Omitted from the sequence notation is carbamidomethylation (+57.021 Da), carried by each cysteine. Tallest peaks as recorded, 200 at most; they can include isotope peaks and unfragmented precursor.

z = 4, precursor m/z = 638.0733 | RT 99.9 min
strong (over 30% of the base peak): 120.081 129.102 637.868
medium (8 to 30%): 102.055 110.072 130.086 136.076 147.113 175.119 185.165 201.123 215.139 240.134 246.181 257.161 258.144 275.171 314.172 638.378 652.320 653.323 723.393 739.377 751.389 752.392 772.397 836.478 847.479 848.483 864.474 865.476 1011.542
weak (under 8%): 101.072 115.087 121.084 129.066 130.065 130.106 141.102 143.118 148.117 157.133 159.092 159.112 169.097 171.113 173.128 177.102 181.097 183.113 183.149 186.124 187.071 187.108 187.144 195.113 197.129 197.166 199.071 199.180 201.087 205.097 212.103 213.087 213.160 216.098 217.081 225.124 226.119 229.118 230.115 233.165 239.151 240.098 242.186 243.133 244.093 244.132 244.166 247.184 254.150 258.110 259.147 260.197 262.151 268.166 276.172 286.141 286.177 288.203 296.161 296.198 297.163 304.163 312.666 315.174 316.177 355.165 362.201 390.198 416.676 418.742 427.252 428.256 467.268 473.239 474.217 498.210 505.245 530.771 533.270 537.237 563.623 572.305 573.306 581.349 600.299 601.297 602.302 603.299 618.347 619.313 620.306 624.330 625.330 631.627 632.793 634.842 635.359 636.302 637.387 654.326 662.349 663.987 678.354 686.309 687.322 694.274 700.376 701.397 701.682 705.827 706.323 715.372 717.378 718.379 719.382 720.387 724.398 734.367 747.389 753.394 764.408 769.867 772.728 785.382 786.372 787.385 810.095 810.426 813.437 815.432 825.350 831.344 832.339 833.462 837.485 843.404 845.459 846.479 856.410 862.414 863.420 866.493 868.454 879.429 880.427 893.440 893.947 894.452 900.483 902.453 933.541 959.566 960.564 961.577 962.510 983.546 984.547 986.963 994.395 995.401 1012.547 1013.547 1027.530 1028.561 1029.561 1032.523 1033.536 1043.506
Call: SRGFGFVLFKESESVDKVM[Oxidation]DQK (secure, 99%)
Mods: oxidation on M19
Formula: C113H177N29O36S
Theoretical neutral mass: 2548.2632 Da
Explained intensity: 42%
Residues whose order the peaks leave open: S1-F6, S14-V15
Fragment annotation: 101.072 = imm Q | 102.055 = imm E | 120.081 = imm F | 121.084 = imm F M+1 | 129.102 = y1-H2O | 130.086 = y1-NH3 | 130.106 = y1-H2O M+1 | 147.113 = y1 | 148.117 = y1 M+1 | 257.161 = y2-H2O | 258.144 = y2-NH3 | 259.147 = y2-NH3 M+1 | 275.171 = y2 | 390.198 = y3 | 473.239 = y4-CH4SO | 474.217 = internal KESE | 533.270 = y9++ | 537.237 = y4 | 572.305 = y5-CH4SO | 573.306 = y5-CH4SO M+1 | 600.299 = y15+++ | 632.793 = y11-NH3++ | 634.842 = b11++ | 636.302 = y5 | 652.320 = b6 | 653.323 = b6 M+1 | 654.326 = b6 M+2 | 678.354 = b12++ | 705.827 = y12++ | 723.393 = a7 | 724.398 = a7 M+1 | 734.367 = b7-NH3 | 751.389 = b7 | 752.392 = b7 M+1 | 753.394 = b7 M+2 | 769.867 = y13++ | 836.478 = a8 | 837.485 = a8 M+1 | 843.404 = y14++ | 864.474 = b8 | 865.476 = b8 M+1 | 879.429 = y7 | 880.427 = y7 M+1 | 893.440 = b16++ | 893.947 = b16++ M+1 | 894.452 = b16++ M+2 | 983.546 = a9 | 984.547 = a9 M+1 | 1011.542 = b9 | 1012.547 = b9 M+1 | 1013.547 = b9 M+2

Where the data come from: organism=Homo sapiens. The proteins underwent trypsin digestion. Fragmentation = HCD.